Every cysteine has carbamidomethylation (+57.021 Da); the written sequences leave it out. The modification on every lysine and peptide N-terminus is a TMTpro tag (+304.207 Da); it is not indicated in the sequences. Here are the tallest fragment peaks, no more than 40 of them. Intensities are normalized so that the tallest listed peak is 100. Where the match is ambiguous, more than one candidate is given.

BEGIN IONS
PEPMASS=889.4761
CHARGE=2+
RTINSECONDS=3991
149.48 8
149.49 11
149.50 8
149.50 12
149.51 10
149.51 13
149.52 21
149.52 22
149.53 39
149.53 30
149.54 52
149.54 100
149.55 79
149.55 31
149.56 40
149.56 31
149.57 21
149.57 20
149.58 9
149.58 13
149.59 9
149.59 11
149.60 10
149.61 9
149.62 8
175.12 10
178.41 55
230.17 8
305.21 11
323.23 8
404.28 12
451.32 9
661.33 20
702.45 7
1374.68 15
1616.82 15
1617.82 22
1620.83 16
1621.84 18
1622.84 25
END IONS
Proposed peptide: unidentified
Neutral mass: 1776.938 Da

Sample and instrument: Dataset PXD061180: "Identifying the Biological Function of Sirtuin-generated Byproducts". Organism of origin: Homo sapiens. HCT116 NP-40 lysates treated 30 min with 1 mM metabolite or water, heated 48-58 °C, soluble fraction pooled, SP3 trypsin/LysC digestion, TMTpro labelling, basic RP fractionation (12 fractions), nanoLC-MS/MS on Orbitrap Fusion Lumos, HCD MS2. Sample details: strain: HCT116; material: cell lysate; extract: soluble fraction after 48-58 °C heat gradient; multiplexed treatments: water control, O-acetyl-ADP-ribose, ADP-ribose, nicotinamide, NAD, AMP (1 mM each). Proteolytic enzyme: trypsin. Instrument: Orbitrap Fusion Lumos (fragmentation by HCD).